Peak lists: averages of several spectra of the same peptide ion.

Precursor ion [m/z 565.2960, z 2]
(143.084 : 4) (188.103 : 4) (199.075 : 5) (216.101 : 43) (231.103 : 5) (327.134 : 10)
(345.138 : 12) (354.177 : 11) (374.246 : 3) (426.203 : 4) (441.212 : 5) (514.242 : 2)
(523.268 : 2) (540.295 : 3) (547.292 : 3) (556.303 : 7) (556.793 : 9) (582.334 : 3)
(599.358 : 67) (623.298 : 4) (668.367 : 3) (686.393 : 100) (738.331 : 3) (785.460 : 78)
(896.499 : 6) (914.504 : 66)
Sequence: NTEVSPQQVK
Certainty: 99%
Modified residues: none | Molecular formula: C47H80N14O18 | Calculated mass: 1128.5775 Da | Share of listed intensity explained: 95% | Bonds covered: 5 of 9 | Stretches of unproven order: N1-T2, P6-Q7, Q8-K10
Annotated peaks: 188.103 = a2 | 199.075 = b2-17 | 216.101 = b2 | 231.103 = TE internal | 327.134 = b3-18 | 345.138 = b3 | 354.177 = PQQ internal | 374.246 = y3 | 426.203 = b4-18 | 441.212 = SPQQ internal | 556.303 = parent-18^2 | 556.793 = parent-17^2 | 582.334 = y5-17 | 599.358 = y5 | 668.367 = y6-18 | 686.393 = y6 | 785.460 = y7 | 896.499 = y8-18 | 914.504 = y8

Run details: The biological material was derived from Zea mays. For these spectra the fragmentation method was CID.